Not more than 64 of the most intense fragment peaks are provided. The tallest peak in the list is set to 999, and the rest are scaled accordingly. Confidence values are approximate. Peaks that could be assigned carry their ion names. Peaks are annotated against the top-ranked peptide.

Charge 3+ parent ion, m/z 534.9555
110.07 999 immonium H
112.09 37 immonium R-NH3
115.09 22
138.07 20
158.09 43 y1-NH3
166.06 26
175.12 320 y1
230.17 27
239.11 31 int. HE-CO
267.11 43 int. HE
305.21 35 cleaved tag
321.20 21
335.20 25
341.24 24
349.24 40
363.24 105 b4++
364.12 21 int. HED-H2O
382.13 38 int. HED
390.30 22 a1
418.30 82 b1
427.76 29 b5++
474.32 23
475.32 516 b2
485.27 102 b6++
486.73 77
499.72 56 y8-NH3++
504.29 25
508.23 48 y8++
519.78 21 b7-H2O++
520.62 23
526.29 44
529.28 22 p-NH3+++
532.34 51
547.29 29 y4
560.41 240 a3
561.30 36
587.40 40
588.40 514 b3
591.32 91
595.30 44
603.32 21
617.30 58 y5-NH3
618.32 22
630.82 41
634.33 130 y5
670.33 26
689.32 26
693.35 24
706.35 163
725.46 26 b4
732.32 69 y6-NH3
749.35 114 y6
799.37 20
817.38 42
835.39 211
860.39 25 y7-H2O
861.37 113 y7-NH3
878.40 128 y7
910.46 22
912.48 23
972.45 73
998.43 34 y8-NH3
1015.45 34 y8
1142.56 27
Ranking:
1. (+304.21)-LGIHEDSTNR(+0.98)R, leaning
2. (+304.21)-LGIHEDSTN(+0.98)RR, doubtful
The site of the modification is ambiguous.

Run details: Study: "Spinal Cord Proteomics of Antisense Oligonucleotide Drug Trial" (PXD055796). Sample origin: Homo sapiens. Conditions of this sample: run type: fraction series; material: spinal cord tissue; extract: high-pH reversed-phase peptide fraction; fraction: 62. The digest was prepared with trypsin. Fragment spectra were generated by HCD and measured on Orbitrap Astral.